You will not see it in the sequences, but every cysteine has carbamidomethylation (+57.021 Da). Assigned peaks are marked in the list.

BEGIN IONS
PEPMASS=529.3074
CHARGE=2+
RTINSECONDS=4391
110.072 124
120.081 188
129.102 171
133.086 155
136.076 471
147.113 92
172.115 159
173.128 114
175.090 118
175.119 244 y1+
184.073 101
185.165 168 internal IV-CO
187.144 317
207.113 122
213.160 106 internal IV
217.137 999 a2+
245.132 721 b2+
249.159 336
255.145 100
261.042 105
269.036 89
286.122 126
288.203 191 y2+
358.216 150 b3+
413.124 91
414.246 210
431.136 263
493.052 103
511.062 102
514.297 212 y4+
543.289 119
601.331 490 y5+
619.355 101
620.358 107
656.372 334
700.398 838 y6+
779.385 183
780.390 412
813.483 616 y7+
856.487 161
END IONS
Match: MLIVSPELR (prob. 99%)
Modifications: none
Formula: C47H84N12O13S
Monoisotopic mass: 1056.6002 Da
Matched intensity: 48%
Bond coverage: 6 of 8
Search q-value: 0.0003
Protein match: RNA helicase (A0A0F7SK63)
Protein positions: 505-513

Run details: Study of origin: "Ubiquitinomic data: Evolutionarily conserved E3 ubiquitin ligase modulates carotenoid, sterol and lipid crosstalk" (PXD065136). The analysed material came from Phaffia rhodozyma. The sample: strain: CBS 6938; material: cells; time: 12 h culture; extract: K-ε-GG ubiquitin remnant peptide enrichment. The proteins were cleaved with trypsin. Acquisition details: instrument Q Exactive HF-X, fragmentation HCD.